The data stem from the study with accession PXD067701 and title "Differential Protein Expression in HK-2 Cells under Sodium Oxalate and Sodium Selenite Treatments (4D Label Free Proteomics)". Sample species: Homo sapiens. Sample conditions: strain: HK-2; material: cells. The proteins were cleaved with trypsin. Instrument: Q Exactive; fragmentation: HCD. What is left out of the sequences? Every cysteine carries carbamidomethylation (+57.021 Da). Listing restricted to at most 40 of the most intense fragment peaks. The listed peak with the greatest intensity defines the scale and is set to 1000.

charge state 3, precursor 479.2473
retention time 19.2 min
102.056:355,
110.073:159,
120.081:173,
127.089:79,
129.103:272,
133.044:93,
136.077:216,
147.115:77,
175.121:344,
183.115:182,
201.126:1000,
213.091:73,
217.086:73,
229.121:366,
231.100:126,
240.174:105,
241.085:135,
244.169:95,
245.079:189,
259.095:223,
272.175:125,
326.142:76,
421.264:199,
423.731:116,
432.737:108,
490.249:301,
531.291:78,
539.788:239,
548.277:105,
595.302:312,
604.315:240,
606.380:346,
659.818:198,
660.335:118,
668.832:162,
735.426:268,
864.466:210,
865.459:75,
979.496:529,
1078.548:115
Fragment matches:
E immonium	102.056
F immonium	120.081
y1	175.121
a2	201.126
internal DE-28	217.086
b2	229.121
internal EE-28	231.100
internal EE-18	241.085
internal DE	245.079
internal EE	259.095
y3	421.264
y7-18^2	423.731
y7^2	432.737
y8^2	490.249
y9^2	539.788
y10-18^2	595.302
y10^2	604.315
y5	606.380
y11-18^2	659.818
y11^2	668.832
y6	735.426
y7	864.466
y8	979.496
Potential peptides:
#1 VEEVDEEGKFVR [confident]
Monoisotopic mass: 1434.6991 Da
Mass error: +14.6 ppm
Share of listed intensity explained: 75%
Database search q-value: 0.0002
Protein: Prelamin-A/C (LMNA, P02545)
Peptide ends: one end was not made by the enzyme
Order taken from the database: G8-K9, F10-V11